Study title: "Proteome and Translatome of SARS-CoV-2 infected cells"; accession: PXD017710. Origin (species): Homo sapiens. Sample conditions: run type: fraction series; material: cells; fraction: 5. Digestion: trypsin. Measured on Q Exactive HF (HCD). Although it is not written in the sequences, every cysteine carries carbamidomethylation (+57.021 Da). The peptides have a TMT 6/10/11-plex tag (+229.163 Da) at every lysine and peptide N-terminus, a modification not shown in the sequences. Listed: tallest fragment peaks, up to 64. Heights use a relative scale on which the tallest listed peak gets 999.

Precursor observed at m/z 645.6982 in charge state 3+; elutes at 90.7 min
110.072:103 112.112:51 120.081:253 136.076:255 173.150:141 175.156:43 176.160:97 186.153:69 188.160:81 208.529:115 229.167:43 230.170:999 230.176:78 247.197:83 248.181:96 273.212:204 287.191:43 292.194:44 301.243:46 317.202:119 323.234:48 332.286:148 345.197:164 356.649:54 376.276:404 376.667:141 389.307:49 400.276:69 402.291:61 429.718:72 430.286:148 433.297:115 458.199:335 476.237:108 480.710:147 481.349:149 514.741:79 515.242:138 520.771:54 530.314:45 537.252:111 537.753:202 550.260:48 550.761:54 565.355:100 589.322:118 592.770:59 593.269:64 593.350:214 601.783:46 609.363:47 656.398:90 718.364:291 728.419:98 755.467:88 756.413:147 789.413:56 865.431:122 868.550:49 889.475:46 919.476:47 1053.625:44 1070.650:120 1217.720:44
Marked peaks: 120.081 is Imm-F, 230.170 is tag ion, 317.202 is a1, 323.234 is y3++, 345.197 is b1, 376.276 is y1, 476.237 is b2, 589.322 is b3, 609.363 is y8++, 718.364 is b4, 865.431 is b5, 1053.625 is y7-NH3, 1070.650 is y7, 1217.720 is y8
Call: DMLEFPAQELRK
Est. probability: 0.99
Formula: C81[13C]8H145N19[15N]2O24S
Calculated mass: 1934.0701 Da
Intensity explained: 37%
Bond coverage: 7 of 11
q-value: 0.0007
From protein: Transcription elongation factor SPT5 (SUPT5H, O00267)
Residues: 459-470
Taxon: Homo sapiens
Observed mass: 1934.073 Da